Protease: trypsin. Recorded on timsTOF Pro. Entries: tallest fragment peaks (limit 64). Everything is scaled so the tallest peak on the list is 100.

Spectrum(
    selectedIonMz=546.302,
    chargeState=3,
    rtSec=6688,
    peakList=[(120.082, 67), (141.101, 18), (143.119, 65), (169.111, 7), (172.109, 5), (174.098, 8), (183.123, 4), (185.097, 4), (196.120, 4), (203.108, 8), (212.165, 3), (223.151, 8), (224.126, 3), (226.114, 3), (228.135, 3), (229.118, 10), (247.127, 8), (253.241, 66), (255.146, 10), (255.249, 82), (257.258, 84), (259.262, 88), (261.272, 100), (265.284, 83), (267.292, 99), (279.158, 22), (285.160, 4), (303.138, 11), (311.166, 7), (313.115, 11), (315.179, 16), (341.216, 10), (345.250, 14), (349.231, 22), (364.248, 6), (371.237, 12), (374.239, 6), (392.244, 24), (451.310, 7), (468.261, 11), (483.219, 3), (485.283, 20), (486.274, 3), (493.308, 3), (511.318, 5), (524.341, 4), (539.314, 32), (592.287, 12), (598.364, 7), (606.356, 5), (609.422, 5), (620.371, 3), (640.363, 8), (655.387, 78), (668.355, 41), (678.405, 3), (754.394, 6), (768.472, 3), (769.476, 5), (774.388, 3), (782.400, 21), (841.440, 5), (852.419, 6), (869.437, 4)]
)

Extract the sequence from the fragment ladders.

The precursor has m/z 546.302 and charge 3+, which gives a neutral mass of 1635.884 Da.

y series, read from the C-terminus, starting from water plus a proton (19.018):
y(n) 371.237: +352.219 = an unread stretch
y(n) 485.283: +114.046 = N
y(n) 598.364: +113.081 = L/I
y(n) 655.387: +57.023 = G
y(n) 768.472: +113.085 = L/I
From the end of the y ladder to the whole peptide (MH+): 868.42 = an unread stretch

With a proton (1.007) as the starting point, the b ladder from the N-terminus reads:
b1 392.244: +391.237 = S with the terminal +304.21
b2 539.314: +147.070 = F
b3 668.355: +129.041 = E
b4 782.400: +114.045 = N
b5 869.437: +87.037 = S

Partial sequence: (tmtpro)-SFENSLGLN{352.219}. Mass does not tell L from I, so L stands for either.

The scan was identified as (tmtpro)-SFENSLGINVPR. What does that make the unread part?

352.219 Da is VPR, whose residues add up to 352.222.
Whole peptide: calculated 1635.891 Da, measured 1635.884.

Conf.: 99%
Peak labels:
F immonium: 120.082
y2-17: 255.146
a1: 364.248
y3: 371.237
b1: 392.244
y4-17: 468.261
y4: 485.283
a2: 511.318
b2: 539.314
y5: 598.364
a3: 640.363
y6: 655.387
b3: 668.355
y7: 768.472
b4: 782.400
a5: 841.440
b5: 869.437